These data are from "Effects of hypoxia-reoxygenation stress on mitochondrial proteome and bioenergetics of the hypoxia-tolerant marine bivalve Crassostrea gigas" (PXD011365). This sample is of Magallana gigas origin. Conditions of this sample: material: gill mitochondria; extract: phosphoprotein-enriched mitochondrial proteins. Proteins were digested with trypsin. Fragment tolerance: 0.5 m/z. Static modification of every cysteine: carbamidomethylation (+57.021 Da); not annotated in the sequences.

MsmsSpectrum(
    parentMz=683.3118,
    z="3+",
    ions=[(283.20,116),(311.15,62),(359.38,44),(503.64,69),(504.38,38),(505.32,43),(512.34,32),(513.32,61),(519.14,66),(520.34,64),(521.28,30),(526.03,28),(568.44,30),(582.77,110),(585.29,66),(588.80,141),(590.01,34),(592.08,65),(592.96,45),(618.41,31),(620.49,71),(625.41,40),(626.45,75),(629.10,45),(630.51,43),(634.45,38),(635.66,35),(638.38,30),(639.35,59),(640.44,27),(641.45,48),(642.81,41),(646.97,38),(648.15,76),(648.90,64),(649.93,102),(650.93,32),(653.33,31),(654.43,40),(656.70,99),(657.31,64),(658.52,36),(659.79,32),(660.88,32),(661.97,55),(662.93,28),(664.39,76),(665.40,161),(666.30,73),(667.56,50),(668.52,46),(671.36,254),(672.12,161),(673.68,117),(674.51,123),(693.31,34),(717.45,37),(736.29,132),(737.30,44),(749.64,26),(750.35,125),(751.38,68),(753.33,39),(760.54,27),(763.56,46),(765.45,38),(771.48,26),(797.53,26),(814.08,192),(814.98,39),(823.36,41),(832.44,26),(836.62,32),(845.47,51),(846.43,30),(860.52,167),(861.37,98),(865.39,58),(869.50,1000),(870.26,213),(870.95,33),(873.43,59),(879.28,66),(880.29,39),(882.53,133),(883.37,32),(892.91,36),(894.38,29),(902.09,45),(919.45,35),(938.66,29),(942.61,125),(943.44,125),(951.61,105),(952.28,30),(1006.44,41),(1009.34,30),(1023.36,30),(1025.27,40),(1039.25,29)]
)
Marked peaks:
| m/z | ion |
|---|---|
| 717.45 | y6 |
| 832.44 | y7 |
| 919.45 | y8 |
| 814.08 | y14²⁺ |
| 882.53 | y15²⁺ |
| 588.80 | y15³⁺ |
| 638.38 | b6 |
| 753.33 | b7 |
| 951.61 | b17²⁺ |
| 736.29 | b7-NH3 |
| 942.61 | b17-H2O²⁺ |
| 737.30 | b7-NH3 M+1 |
Putative peptide: GNLHTDDCESSDTKEIVK (high, 99%)
Chemical formula: C82H134N24O35S
Calculated mass: 2046.9164 Da
Mass error: -1.4 ppm
Intensity explained: 14%
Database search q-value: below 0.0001
Neutral mass: 2046.914 Da